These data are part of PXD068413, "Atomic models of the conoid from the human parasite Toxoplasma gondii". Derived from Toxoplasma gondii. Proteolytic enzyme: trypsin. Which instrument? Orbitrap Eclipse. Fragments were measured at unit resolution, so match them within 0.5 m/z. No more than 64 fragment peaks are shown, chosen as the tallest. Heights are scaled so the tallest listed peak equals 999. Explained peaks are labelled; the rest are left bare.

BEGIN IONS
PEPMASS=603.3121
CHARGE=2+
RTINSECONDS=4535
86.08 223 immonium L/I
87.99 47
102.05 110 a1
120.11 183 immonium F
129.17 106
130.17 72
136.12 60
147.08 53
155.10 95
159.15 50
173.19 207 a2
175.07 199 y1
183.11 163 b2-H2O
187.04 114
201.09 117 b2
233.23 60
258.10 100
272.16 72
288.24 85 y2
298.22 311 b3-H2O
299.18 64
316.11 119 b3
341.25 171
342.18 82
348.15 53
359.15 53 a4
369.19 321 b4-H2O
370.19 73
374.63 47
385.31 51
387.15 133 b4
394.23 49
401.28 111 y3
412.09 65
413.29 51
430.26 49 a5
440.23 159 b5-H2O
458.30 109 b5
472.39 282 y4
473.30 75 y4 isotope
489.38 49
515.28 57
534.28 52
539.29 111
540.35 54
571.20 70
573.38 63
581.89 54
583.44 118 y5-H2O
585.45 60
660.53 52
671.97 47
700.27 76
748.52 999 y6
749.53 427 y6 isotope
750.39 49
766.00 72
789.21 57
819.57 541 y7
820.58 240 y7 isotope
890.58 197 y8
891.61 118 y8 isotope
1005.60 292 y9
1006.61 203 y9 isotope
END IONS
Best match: EADAAFEALLR
Confidence: 0.99
Could also be: n/a
Modified residues: none
Formula: C53H84N14O18
Theoretical neutral mass: 1204.6088 Da
Matched intensity: 71%
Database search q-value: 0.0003
Protein: Serine-rich adhesin platelets domain-containing (TGME49_310970, S8EYB9)
Protein positions: 1865-1875
Measured neutral mass: 1204.610 Da
Order not fixed by the main ion series: E1-A2, F6-E7